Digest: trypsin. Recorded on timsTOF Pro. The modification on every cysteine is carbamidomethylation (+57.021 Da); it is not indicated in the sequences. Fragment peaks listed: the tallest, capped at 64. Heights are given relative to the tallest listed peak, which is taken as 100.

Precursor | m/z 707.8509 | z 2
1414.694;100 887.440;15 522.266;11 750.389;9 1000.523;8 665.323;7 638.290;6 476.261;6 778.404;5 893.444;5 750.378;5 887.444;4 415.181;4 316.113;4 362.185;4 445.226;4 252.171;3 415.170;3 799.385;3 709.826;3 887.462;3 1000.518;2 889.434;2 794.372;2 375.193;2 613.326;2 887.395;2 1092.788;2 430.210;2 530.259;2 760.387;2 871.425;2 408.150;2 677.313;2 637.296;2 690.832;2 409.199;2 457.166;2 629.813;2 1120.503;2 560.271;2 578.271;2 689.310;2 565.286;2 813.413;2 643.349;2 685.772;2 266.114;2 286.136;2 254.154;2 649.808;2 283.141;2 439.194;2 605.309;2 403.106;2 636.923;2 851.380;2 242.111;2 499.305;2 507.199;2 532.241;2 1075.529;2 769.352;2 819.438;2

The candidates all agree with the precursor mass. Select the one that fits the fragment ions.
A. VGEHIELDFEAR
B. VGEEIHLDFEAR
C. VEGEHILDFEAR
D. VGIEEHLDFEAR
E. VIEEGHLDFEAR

Answer: B, VGEEIHLDFEAR. b and y ions that find a matching peak: 10 for A, 13 for B, 11 for C, 9 for D and 8 for E.

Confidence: 99%
Interpreted peaks: {"286.136": "b3", "316.113": "GEE internal", "375.193": "y3", "415.181": "b4", "522.266": "y4", "565.286": "y9(2+)", "629.813": "y10(2+)", "637.296": "y5", "649.808": "y11-NH3(2+)", "665.323": "b6", "750.378": "y6", "760.387": "b7-H2O", "778.404": "b7", "887.440": "y7", "893.444": "b8", "1000.523": "y8", "1414.694": "precursor"}